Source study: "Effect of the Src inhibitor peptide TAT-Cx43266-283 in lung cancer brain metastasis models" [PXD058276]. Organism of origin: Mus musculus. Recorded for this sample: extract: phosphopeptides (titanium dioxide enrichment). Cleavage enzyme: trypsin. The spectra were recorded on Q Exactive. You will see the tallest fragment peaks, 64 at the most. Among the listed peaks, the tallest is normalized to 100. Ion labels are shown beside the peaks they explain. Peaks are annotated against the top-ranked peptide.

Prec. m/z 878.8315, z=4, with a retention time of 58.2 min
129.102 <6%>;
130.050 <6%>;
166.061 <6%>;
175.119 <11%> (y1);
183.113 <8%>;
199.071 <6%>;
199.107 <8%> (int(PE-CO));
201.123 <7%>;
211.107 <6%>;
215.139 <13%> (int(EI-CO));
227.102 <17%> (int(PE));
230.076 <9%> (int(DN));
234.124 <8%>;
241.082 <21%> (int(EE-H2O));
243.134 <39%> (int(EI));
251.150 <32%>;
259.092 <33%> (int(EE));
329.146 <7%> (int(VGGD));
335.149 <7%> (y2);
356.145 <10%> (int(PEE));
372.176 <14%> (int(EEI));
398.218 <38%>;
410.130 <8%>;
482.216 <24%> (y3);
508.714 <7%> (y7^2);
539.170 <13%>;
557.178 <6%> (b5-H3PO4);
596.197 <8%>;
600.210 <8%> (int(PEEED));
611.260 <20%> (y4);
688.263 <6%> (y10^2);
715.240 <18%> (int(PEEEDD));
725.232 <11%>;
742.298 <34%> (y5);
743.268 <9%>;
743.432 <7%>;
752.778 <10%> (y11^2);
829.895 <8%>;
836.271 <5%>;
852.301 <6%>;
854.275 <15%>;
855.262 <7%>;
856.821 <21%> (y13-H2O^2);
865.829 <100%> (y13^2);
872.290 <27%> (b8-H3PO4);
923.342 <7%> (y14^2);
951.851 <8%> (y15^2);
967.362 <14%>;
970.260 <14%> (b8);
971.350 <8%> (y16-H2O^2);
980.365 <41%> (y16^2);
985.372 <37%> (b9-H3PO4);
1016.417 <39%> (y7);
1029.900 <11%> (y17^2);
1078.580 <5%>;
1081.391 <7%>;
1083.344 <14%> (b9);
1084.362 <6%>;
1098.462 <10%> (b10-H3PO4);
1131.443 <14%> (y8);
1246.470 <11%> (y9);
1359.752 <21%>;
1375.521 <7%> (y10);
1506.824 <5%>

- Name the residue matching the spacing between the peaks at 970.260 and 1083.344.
  The gap comes to 113.084. The residue that fits is leucine or isoleucine (L/I), residue mass 113.084.

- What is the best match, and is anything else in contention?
  1. EDNS[Phospho]EGEEILEEVGGDPEEEDDHHMEFC[Carbamidomethyl]R (prob. 0.99)